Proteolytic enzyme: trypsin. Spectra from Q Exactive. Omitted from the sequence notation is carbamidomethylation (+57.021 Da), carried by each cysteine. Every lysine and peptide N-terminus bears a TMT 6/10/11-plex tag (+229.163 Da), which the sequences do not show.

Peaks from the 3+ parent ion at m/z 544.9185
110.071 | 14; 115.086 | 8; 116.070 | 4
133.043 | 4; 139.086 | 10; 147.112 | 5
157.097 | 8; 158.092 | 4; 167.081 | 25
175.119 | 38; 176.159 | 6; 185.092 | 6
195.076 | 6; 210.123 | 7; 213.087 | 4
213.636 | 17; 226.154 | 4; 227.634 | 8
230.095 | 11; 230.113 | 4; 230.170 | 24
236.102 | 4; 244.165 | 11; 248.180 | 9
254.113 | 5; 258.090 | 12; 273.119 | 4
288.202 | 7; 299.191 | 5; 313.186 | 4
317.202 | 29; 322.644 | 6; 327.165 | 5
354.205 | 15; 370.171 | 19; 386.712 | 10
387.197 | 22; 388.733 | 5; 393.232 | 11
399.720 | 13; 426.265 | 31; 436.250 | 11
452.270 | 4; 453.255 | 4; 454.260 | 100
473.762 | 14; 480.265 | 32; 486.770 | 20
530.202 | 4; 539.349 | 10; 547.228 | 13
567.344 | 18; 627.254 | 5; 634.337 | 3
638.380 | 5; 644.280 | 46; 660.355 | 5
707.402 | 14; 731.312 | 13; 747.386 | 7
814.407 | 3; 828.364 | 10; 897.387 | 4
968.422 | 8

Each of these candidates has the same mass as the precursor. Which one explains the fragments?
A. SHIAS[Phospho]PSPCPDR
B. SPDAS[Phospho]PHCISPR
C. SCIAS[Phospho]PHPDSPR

(A)
Matched ions (b and y): 12 for A, 2 for B and 3 for C.

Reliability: 99%
Ions assigned: imm H (110.071), imm C(cam) (133.043), internal PS-CO (157.097), y1-NH3 (158.092), internal PS-H2O (167.081), y1 (175.119), internal PS (185.092), internal PD (213.087), b2²⁺ (227.634), internal PC-CO (230.095), intact tag (230.170), internal PC (258.090), y2-NH3 (273.119), b1 (317.202), y5²⁺ (322.644), b5-H3PO4²⁺ (354.205), y3-NH3 (370.171), y3 (387.197), a2 (426.265), b2-H2O (436.250), b2 (454.260), y4-NH3 (530.202), a3 (539.349), y4 (547.228), b3 (567.344), y5-NH3 (627.254), b4 (638.380), y5 (644.280), b5-H3PO4 (707.402), y6 (731.312), y7 (828.364), y8-H3PO4 (897.387), y9-H3PO4 (968.422)